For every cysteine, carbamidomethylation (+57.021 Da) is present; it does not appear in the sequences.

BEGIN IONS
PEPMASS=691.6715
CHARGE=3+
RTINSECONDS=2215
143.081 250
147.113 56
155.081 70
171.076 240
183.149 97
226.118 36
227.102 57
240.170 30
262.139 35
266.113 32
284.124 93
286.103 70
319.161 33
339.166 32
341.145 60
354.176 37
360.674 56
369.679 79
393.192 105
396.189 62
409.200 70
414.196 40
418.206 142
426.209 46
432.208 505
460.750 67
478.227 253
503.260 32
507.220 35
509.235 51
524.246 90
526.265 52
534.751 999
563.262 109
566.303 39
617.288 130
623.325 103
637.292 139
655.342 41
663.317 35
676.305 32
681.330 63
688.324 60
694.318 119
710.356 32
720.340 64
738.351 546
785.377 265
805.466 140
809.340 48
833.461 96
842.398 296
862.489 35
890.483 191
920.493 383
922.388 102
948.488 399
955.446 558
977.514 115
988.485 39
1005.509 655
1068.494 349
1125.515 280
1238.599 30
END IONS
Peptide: DGPRGPTGPIGP(ox)P(ox)GPAGQP(ox)GDK - good
Calculated mass: 2071.9923 Da | Precursor mass error: +0.2 ppm | Explained intensity: 86% | Protein match: Collagen alpha-1(III) chain (COL3A1, P02461) | Position in protein: 758-779 | Organism: Homo sapiens | Precursor neutral mass: 2071.993 Da
What each peak is: y1 (147.113), y2 (262.139), y3 (319.161), y4 (432.208), y6 (617.288), y7 (688.324), y8 (785.377), y8^2+ (393.192), y9 (842.398), y10 (955.446), y10^2+ (478.227), y11 (1068.494), y11^2+ (534.751), y12 (1125.515), y12^2+ (563.262), y13 (1238.599), b4 (426.209), b7 (681.330), b8 (738.351), b8^2+ (369.679), b9^2+ (418.206), b10 (948.488), b11 (1005.509), b11^2+ (503.260), y4-H2O (414.196), b7-H2O (663.317), b8-H2O (720.340), b8-H2O^2+ (360.674), b9-H2O^2+ (409.200), b11-NH3 (988.485), a8 (710.356), a10 (920.493), a11 (977.514), int(GP(ox)-CO) (143.081), int(GP) (155.081), int(GP(ox)) (171.076), int(GPA) (226.118), int(P(ox)P(ox)) (227.102), int(GP(ox)P(ox)) (284.124), int(P(ox)GD) (286.103), int(P(ox)GPA) (339.166), int(GP(ox)P(ox)G) (341.145), int(PAGQ) (354.176), int(P(ox)GPAG) (396.189), int(P(ox)P(ox)GPAG) (509.235), int(P(ox)GPAGQ) (524.246), int(PRGPTG) (566.303)

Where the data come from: Species sampled: Homo sapiens. Sample conditions: material: normal distant gastric mucosa ECM (decellularized); clinical group: gastric adenocarcinoma patient. The protein sample was treated with trypsin for digestion. The fragmentation method was HCD, and the measurements were made on Q Exactive.